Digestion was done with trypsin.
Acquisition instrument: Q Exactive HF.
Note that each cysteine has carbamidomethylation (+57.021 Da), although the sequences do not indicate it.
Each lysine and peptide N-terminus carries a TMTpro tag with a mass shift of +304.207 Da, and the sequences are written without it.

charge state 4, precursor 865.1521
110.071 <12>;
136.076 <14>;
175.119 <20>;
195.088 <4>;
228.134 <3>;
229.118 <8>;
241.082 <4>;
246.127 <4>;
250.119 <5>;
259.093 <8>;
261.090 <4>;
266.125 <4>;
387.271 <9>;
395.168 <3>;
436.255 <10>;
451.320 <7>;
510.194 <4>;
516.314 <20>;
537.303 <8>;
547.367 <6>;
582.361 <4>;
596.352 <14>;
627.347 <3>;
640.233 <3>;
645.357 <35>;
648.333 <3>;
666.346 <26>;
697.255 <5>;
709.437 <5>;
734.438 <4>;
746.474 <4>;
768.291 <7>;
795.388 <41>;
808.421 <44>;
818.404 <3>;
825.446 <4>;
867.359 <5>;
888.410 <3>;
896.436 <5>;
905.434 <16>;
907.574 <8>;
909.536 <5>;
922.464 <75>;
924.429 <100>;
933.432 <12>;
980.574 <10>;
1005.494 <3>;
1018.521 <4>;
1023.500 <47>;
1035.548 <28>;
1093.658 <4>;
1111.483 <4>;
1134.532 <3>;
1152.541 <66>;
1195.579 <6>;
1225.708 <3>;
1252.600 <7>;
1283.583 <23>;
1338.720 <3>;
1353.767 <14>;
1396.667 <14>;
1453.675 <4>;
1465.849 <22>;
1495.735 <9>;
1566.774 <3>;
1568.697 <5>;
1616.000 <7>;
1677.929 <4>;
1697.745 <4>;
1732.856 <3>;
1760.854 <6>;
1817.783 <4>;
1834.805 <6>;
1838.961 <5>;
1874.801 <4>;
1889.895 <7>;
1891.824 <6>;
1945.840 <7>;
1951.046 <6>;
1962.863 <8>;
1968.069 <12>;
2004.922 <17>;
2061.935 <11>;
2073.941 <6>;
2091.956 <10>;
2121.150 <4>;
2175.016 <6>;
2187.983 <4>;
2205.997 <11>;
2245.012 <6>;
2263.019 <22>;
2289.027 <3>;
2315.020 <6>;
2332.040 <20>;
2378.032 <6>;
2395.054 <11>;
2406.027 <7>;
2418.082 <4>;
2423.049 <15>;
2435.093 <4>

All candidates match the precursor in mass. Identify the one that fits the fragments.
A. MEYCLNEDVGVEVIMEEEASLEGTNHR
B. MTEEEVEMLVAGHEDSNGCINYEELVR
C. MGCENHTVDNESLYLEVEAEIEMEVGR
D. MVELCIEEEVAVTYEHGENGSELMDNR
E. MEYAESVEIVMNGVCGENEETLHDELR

B, that is, MTEEEVEMLVAGHEDSNGCINYEELVR. Count the b and y ions that match: 2 for A, 37 for B, 2 for C, 2 for D and 3 for E.

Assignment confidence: 0.99
Matched peaks: 110.07 = H immonium; 136.08 = Y immonium; 175.12 = y1; 195.09 = int(GH); 228.13 = int(IN); 229.12 = int(EV); 241.08 = int(EE-H2O); 259.09 = int(EE); 261.09 = int(EM); 266.13 = int(AGH); 387.27 = y3; 395.17 = int(AGHE); 436.26 = b1; 516.31 = y4; 537.30 = b2; 627.35 = y5-H2O; 645.36 = y5; 648.33 = b3-H2O; 666.35 = b3; 795.39 = b4; 808.42 = y6; 888.41 = y23+++; 896.44 = a5; 905.43 = y7-NH3; 922.46 = y7; 924.43 = b5; 1005.49 = b6-H2O; 1018.52 = y8-NH3; 1023.50 = b6; 1035.55 = y8; 1134.53 = b7-H2O; 1152.54 = b7; 1195.58 = y9; 1252.60 = y10; 1283.58 = b8; 1396.67 = b9; 1453.68 = y12; 1495.74 = b10; 1566.77 = b11; 1568.70 = y13; 1697.75 = y14; 1732.86 = a13; 1760.85 = b13; 1817.78 = y15-NH3; 1834.81 = y15; 1874.80 = y16-NH3; 1889.90 = b14; 1891.82 = y16; 1945.84 = y17-NH3; 1962.86 = y17; 2004.92 = b15; 2061.94 = y18; 2073.94 = b16-H2O; 2091.96 = b16; 2175.02 = y19; 2187.98 = b17-H2O; 2206.00 = b17; 2245.01 = b18-H2O; 2263.02 = b18; 2289.03 = y20-NH3; 2395.05 = a19; 2406.03 = b19-NH3; 2418.08 = y21-NH3; 2423.05 = b19; 2435.09 = y21